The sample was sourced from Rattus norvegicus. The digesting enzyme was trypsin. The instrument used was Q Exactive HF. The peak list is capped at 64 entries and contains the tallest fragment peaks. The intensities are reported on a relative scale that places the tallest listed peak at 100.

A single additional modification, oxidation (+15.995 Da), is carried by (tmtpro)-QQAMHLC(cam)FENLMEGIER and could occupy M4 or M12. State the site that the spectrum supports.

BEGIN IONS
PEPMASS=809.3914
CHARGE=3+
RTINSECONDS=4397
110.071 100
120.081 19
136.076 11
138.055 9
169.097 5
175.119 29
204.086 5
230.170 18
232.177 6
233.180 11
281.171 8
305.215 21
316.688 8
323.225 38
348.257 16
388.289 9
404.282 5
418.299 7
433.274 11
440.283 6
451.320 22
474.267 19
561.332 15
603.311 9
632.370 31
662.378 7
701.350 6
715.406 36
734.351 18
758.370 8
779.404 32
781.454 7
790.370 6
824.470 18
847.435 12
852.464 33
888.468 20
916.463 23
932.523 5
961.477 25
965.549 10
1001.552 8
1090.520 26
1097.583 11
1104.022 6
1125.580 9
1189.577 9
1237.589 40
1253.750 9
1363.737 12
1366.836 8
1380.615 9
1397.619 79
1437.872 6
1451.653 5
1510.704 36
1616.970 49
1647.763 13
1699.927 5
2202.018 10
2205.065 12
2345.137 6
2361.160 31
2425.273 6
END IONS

Evidence: y10+ at 1237.589, y11+ at 1397.619 and y12+ at 1510.704. Fits M4. Does not fit M12. M4 bears the modification, and the peptide is (tmtpro)-QQAM(ox)HLC(cam)FENLMEGIER.

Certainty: 99%
Matched peaks: 175.119 -> y1+, 474.267 -> y4+, 603.311 -> y5+, 734.351 -> y6+, 847.435 -> y7+, 961.477 -> y8+, 1090.520 -> y9+, 1237.589 -> y10+, 1397.619 -> y11+, 1510.704 -> y12+, 1647.763 -> y13+, 433.274 -> b1+, 561.332 -> b2+, 632.370 -> b3+, 779.404 -> b4+, 916.463 -> b5+, 1189.577 -> b7+, 790.370 -> b10++, 715.406 -> b4-CH4SO+, 852.464 -> b5-CH4SO+, 965.549 -> b6-CH4SO+, 1125.580 -> b7-CH4SO+, 888.468 -> a5+, 110.071 -> immonium H, 120.081 -> immonium F, 305.215 -> whole tag